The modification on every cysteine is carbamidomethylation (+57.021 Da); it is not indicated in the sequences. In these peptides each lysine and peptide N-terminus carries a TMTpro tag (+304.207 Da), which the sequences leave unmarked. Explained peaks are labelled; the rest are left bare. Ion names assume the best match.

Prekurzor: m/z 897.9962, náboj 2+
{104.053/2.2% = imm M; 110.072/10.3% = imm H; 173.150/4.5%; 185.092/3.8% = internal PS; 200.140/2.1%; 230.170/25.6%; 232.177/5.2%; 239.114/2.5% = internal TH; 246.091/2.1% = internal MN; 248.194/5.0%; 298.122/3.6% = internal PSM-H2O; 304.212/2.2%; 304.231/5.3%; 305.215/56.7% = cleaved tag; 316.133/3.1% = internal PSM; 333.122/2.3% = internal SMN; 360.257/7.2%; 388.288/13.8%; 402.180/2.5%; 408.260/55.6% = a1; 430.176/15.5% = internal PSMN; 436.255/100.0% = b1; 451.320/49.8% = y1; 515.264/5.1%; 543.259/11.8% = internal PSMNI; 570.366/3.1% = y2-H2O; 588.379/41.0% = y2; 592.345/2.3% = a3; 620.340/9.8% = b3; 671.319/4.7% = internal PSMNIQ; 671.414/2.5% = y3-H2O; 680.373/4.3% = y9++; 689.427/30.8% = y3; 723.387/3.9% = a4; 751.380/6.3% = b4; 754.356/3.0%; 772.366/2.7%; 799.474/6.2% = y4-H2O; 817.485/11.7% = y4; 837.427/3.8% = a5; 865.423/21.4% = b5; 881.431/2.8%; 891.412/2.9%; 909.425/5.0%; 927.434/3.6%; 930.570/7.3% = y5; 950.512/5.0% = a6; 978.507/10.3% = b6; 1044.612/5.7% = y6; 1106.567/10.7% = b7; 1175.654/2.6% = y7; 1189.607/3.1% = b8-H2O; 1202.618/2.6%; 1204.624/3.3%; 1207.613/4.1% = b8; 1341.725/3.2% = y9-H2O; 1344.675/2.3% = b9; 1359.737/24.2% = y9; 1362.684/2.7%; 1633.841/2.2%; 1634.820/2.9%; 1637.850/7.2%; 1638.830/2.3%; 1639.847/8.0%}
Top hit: MPSMNIQTHK [99%]
PTMs: only the fixed ones
Precursor error: +0.1 ppm
Share of listed intensity explained: 81%
Bond coverage: 8 of 9
Organism: Homo sapiens
Order not fixed by the main ion series: P2-S3

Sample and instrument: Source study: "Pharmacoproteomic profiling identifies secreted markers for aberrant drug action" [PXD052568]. Sample: Homo sapiens. Recorded for this sample: strain: HepaRG. Peptides were generated by digestion with trypsin.